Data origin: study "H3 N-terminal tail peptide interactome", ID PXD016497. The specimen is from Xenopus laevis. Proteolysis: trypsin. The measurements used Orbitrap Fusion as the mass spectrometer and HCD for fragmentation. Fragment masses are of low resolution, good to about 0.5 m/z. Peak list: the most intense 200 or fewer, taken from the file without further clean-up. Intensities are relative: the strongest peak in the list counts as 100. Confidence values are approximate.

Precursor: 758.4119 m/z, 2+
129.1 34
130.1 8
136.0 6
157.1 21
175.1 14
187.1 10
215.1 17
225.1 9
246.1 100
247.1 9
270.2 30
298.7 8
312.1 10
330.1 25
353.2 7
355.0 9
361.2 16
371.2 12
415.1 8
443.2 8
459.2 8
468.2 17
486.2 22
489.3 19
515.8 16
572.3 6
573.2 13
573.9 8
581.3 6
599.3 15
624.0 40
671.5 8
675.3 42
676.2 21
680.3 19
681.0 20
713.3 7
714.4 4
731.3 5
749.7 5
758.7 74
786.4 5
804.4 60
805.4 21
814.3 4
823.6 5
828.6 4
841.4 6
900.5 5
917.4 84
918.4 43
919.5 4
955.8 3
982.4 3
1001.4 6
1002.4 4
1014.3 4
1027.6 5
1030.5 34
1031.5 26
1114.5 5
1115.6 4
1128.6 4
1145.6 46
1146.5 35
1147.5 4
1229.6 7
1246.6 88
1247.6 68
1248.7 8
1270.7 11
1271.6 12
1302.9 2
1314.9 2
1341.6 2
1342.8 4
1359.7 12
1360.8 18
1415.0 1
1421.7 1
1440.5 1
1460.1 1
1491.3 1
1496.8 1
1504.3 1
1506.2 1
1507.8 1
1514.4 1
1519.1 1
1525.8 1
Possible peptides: {"GVITDILEWKDAR": "firm"}
Mods: none | Molecular formula: C68H110N18O21 | Theoretical neutral mass: 1514.8093 Da | Mass error: -0.0 ppm | Bond coverage: 11 of 12 | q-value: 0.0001 | Source protein: acetyl-CoA carboxylase (LOC108715603, A0A1L8HZX3) | Position in protein: 2279-2291 | Taxon: Xenopus laevis | Measured neutral mass: 1514.809 Da
Peak identities: [(175.1, "y1 +R"), (246.1, "y2 +A"), (361.2, "y3 +D"), (489.3, "y4 +K"), (675.3, "y5 +W"), (804.4, "y6 +E"), (917.4, "y7 +L"), (459.2, "y7++"), (1030.5, "y8 +I"), (515.8, "y8++"), (1145.6, "y9 +D"), (573.2, "y9++"), (1246.6, "y10 +T"), (624.0, "y10++"), (1359.7, "y11 +I"), (680.3, "y11++"), (157.1, "b2 +GV"), (270.2, "b3 +I"), (371.2, "b4 +T"), (486.2, "b5 +D"), (599.3, "b6 +I"), (841.4, "b8 +LE"), (1027.6, "b9 +W"), (1270.7, "b11 +KD"), (786.4, "y6-H2O"), (900.5, "y7-NH3"), (1128.6, "y9-NH3"), (1229.6, "y10-NH3"), (1342.8, "y11-NH3"), (353.2, "b4-H2O"), (468.2, "b5-H2O"), (581.3, "b6-H2O"), (129.1, "a2"), (676.2, "y5 13C"), (805.4, "y6 13C"), (918.4, "y7 13C"), (1031.5, "y8 13C"), (1146.5, "y9 13C"), (1247.6, "y10 13C")]